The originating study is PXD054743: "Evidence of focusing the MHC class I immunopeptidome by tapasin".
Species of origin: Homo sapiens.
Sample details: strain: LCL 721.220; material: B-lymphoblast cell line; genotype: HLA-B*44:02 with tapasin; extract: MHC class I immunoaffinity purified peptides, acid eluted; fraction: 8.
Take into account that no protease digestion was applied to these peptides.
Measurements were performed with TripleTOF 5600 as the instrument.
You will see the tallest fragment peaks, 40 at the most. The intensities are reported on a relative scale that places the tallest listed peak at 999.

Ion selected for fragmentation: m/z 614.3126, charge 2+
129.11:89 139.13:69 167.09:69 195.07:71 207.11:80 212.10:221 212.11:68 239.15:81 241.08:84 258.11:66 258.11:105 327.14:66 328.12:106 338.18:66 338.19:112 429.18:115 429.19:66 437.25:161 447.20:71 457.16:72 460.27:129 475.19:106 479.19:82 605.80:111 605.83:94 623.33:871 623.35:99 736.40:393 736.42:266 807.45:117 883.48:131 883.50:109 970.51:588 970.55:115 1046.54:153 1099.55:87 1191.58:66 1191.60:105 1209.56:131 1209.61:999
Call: QESFIWVRY [firm]
Modified residues: none
Molecular formula: C59H82N14O15
Precursor mass error: +1.8 ppm
Intensity explained: 42%
Cleavages seen: 8 of 8
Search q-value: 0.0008
Source protein: Splicing factor 3B subunit 3 (SF3B3, Q15393)
Protein positions: 1006-1014
Organism: Homo sapiens
Order not shown by the fragments: none
Identified fragments:
129.11 89 ?
139.13 69 ?
167.09 69 ?
195.07 71 ?
207.11 80 ?
212.10 221 ?
212.11 68 ?
239.15 81 ?
241.08 84 b(2)-NH3
258.11 66 b(2)
258.11 105 ?
327.14 66 ?
328.12 106 b(3)-NH3
338.18 66 y(2)
338.19 112 ?
429.18 115 ?
429.19 66 ?
437.25 161 y(3)
447.20 71 ?
457.16 72 ?
460.27 129 ?
475.19 106 b(4)-NH3
479.19 82 ?
605.80 111 precursor-NH3^2
605.83 94 ?
623.33 871 y(4)
623.35 99 ?
736.40 393 ?
736.42 266 y(5)
807.45 117 ?
883.48 131 y(6)
883.50 109 ?
970.51 588 y(7)
970.55 115 ?
1046.54 153 b(8)
1099.55 87 y(8)
1191.58 66 ?
1191.60 105 ?
1209.56 131 ?
1209.61 999 ?